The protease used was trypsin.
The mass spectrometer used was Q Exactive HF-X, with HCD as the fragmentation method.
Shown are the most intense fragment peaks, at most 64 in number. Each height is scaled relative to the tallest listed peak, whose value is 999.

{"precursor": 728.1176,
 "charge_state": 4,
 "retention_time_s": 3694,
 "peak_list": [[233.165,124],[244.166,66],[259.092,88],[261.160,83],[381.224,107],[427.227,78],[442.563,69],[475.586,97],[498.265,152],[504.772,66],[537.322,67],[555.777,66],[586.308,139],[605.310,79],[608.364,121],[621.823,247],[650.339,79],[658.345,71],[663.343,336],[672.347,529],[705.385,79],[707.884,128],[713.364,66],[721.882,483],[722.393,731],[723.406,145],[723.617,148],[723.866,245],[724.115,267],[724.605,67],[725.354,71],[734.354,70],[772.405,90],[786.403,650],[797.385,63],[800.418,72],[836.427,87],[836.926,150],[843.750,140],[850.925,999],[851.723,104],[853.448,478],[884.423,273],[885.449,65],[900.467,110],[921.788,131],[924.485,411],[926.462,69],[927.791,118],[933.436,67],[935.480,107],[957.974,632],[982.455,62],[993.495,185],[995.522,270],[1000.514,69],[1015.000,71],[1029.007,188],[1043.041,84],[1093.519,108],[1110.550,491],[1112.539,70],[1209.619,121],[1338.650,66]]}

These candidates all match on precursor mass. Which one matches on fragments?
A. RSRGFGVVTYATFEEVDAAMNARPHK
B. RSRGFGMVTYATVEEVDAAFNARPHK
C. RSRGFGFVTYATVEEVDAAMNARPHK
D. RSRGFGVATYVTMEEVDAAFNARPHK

It's C: RSRGFGFVTYATVEEVDAAMNARPHK. Counting the matched b and y ions gives 24 for A, 6 for B, 27 for C and 6 for D.

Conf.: very high, 99%
Peaks accounted for:
259.092 internal EE
381.224 y3
427.227 y7++
498.265 y9++
504.772 b9++
537.322 y4
555.777 y10++
586.308 b10++
605.310 y11++
608.364 y5
621.823 b11++
663.343 b12-H2O++
672.347 b12++
705.385 y6-NH3
713.364 b13-NH3++
721.882 b13++
723.617 p-H2O++++
723.866 p-NH3++++
724.115 p-NH3++++ M+1
725.354 y13-H2O++
734.354 y13++
786.403 b14++
836.427 y7-NH3
843.750 b23+++
850.925 b15++
853.448 y7
900.467 b16++
921.788 b25+++
924.485 y8
957.974 b17++
993.495 b18++
995.522 y9
1029.007 b19++
1093.519 y10-NH3
1110.550 y10
1209.619 y11
1338.650 y12